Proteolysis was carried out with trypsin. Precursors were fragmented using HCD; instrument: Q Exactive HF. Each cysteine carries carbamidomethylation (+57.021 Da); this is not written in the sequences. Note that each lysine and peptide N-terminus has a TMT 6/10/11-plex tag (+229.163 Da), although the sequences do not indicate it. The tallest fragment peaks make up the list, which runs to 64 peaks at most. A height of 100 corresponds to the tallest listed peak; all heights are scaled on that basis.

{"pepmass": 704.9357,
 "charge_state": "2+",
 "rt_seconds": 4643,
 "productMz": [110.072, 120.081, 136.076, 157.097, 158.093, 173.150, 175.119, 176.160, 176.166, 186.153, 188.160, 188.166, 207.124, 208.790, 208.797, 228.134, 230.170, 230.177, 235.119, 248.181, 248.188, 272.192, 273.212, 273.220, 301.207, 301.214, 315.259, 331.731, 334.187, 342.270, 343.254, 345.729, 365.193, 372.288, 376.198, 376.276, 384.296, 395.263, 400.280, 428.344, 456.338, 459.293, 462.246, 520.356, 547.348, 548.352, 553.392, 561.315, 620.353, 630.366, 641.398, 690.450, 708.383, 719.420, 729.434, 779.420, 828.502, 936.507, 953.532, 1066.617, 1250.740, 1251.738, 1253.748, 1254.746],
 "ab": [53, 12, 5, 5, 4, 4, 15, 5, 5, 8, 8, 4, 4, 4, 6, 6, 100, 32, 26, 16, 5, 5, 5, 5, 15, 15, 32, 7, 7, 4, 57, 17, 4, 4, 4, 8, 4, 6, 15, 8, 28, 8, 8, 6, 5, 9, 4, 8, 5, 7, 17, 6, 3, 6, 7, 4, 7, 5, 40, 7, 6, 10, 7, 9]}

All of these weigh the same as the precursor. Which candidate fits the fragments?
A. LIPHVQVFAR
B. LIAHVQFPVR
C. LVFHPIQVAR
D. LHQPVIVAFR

The answer is A.

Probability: 99%
Peak annotations:
175.119 → y1
620.353 → y5
719.420 → y6
953.532 → y8
1066.617 → y9
343.254 → b1
456.338 → b2
553.392 → b3
690.450 → b4
395.263 → b5(2+)
459.293 → b6(2+)
158.093 → y1-17
376.198 → y3-17
936.507 → y8-17
315.259 → a1
428.344 → a2
334.187 → int. PHV
365.193 → int. HVQ
462.246 → int. PHVQ
561.315 → int. PHVQV
708.383 → int. PHVQVF
110.072 → imm(H)
120.081 → imm(F)
230.170 → tag ion